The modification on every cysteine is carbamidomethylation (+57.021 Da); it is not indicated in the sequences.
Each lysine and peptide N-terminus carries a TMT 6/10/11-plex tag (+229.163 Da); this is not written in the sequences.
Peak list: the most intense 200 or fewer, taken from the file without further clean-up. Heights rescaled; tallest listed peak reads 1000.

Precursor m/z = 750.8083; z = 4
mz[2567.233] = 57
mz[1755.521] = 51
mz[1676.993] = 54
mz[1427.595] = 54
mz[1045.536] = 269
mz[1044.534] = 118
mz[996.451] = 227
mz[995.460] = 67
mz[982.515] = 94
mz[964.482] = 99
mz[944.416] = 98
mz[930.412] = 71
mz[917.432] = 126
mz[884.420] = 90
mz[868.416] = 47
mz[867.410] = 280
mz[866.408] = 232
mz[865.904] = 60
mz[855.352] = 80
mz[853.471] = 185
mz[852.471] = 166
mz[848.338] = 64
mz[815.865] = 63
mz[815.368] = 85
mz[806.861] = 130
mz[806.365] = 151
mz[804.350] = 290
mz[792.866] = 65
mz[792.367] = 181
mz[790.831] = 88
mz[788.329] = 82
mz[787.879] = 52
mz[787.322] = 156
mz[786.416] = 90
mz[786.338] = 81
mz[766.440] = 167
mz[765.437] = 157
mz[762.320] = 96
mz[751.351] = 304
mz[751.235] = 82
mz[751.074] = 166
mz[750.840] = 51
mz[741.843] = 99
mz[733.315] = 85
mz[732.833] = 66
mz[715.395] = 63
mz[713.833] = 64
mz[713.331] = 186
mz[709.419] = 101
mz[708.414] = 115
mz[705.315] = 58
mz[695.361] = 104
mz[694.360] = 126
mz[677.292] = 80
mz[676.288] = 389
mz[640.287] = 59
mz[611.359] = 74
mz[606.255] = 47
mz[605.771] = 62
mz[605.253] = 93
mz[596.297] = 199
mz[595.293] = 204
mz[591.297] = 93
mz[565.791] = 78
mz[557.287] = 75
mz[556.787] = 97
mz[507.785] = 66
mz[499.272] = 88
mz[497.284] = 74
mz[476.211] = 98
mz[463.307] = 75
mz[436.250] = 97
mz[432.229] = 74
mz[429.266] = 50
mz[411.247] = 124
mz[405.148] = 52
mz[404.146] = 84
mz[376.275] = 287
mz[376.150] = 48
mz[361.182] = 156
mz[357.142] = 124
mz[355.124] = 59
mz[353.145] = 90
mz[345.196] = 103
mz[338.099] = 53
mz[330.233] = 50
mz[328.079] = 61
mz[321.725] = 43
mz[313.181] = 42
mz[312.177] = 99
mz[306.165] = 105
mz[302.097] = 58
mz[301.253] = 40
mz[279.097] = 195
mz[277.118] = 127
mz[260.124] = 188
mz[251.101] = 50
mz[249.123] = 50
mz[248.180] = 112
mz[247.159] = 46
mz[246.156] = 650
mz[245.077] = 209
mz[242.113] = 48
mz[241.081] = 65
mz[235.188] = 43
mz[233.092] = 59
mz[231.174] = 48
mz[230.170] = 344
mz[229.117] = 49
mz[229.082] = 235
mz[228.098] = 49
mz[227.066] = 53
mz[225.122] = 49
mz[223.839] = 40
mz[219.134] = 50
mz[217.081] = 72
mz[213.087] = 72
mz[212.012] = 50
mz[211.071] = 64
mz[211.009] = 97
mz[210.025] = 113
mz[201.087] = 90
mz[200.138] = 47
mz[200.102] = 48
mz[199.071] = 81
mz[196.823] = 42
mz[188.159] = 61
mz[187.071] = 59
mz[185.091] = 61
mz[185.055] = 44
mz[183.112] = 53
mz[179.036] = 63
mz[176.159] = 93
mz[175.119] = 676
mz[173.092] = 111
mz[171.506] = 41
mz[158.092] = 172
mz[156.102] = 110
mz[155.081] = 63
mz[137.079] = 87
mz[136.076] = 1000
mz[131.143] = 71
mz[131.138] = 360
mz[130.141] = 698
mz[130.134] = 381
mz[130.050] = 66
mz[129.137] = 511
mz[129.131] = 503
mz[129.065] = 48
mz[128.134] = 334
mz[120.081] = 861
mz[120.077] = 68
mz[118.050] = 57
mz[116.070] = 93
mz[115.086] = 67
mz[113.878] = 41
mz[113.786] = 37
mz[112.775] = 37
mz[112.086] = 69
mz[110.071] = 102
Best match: GAASQARGS[Phospho]DS[Phospho]EDGEFEIQAEDDAR, good, 90%; else GAAS[Phospho]QARGSDS[Phospho]EDGEFEIQAEDDAR, speculative, 5%
The peaks do not settle the modification site.
Chemical formula: C111[13C]4H181N34[15N]O55P2
Calculated mass: 2999.2022 Da
Precursor error: +0.6 ppm
Share of listed intensity explained: 40%
Cleavages seen: 12 of 24
Protein: ATP-dependent RNA helicase DDX54 (DDX54, Q8TDD1)
Protein positions: 31-55
Species: Homo sapiens
Measured neutral mass: 2999.204 Da
Order taken from the database: G1-A3, S4-A6, G8-D10, S11-E17
Assigned peaks for the leading candidate: y1 = 175.119; y2 = 246.156; y3 = 361.182; y4 = 476.211; y5 = 605.253; y6 = 676.288; y7 = 804.350; y8 = 917.432; b3 = 429.266; b6 = 715.395; b7(2+) = 436.250; b10(2+) = 605.771; y1-NH3 = 158.092; y7-H2O = 786.338; y7-NH3 = 787.322; b9-H3PO4(2+) = 499.272; b10-H3PO4(2+) = 556.787; b11-H3PO4(2+) = 640.287; b13-H3PO4(2+) = 762.320; b14-H3PO4(2+) = 790.831; b15-H3PO4(2+) = 855.352; a2 = 330.233; int EDG = 302.097; immonium R-NH3 = 112.086; immonium F = 120.081; whole tag = 230.170; tag reporter = 128.134; tag reporter = 129.131; tag reporter = 129.137; tag reporter = 130.134; tag reporter = 130.141; tag reporter = 131.138; tag reporter = 131.143; whole tag 13C = 231.174; y2 13C = 247.159; b10-H3PO4(2+) 13C = 557.287; y5 13C = 606.255; y6 13C = 677.292; y7-NH3 13C = 788.329

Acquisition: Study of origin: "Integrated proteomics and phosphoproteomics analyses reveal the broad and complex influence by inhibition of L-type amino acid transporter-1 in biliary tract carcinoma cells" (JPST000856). The biological material was derived from Homo sapiens. Experimental condition: strain: KKU-213; material: biliary tract cancer cells; extract: whole proteome. Peptides were generated by digestion with trypsin. Instrument: Q Exactive.